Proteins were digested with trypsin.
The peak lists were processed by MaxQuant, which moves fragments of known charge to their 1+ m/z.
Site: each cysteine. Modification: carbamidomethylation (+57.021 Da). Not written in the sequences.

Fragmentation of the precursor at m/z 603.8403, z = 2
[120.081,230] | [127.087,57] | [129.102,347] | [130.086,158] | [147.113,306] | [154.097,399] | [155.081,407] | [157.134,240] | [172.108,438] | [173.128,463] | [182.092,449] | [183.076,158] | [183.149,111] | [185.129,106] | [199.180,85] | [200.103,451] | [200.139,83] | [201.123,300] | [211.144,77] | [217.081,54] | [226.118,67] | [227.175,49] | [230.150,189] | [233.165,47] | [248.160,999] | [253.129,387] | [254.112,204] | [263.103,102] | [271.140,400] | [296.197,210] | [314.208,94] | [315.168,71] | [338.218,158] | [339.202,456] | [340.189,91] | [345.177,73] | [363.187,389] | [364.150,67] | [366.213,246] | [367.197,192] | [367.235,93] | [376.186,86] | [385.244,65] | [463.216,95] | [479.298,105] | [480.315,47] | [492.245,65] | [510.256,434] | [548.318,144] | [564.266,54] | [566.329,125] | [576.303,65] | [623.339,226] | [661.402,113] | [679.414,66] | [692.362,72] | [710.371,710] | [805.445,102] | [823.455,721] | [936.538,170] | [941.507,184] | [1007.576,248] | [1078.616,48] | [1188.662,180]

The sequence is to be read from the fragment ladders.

The uncharged mass of the precursor at m/z 603.8403 (2+) is 1205.666 Da.

Reading from the C-terminal end, the y series starts at water plus a proton (19.018):
y1 147.113: +128.095 = K
y2 248.160: +101.047 = T
y3 363.187: +115.027 = D
y4 510.256: +147.069 = F
y5 623.339: +113.083 = L/I
y6 710.371: +87.032 = S
y7 823.455: +113.084 = L/I
y8 936.538: +113.083 = L/I
y9 1007.576: +71.038 = A
y10 1078.616: +71.040 = A
Final y -> MH+: 128.06 = Q

The b series is read from the N-terminus and starts from a proton (1.007):
b2 200.103: +199.096 = possibly A + Q
b3 271.140: +71.037 = A

QAAILSLFDTK is the matched peptide, and its calculated mass is 1205.666 Da. Caveat: nothing in these steps tells L from I.

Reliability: 0.99
What each peak is:
- imm. F, 120.081
- y1-H2O, 129.102
- y1-NH3, 130.086
- y1, 147.113
- internal-AI-CO, 157.134
- a2, 172.108
- internal-LS-CO, 173.128
- b2-H2O, 182.092
- b2-NH3, 183.076
- internal-AI, 185.129
- internal-IL-CO, 199.180
- b2, 200.103
- internal-LS, 201.123
- internal-DT, 217.081
- internal-IL, 227.175
- y2-H2O, 230.150
- y2, 248.160
- b3-H2O, 253.129
- b3-NH3, 254.112
- internal-FD, 263.103
- b3, 271.140
- internal-ILS-H2O, 296.197
- internal-ILS, 314.208
- y3-H2O, 345.177
- y3, 363.187
- internal-FDT, 364.150
- b4-H2O, 366.213
- b4-NH3, 367.197
- internal-LFD, 376.186
- internal-AILS, 385.244
- internal-SLFD, 463.216
- b5-H2O, 479.298
- y4-H2O, 492.245
- y4, 510.256
- b6-H2O, 566.329
- y5, 623.339
- b7-H2O, 679.414
- y6-H2O, 692.362
- y6, 710.371
- y7-H2O, 805.445
- y7, 823.455
- y8, 936.538
- b9-H2O, 941.507
- y9, 1007.576
- y10, 1078.616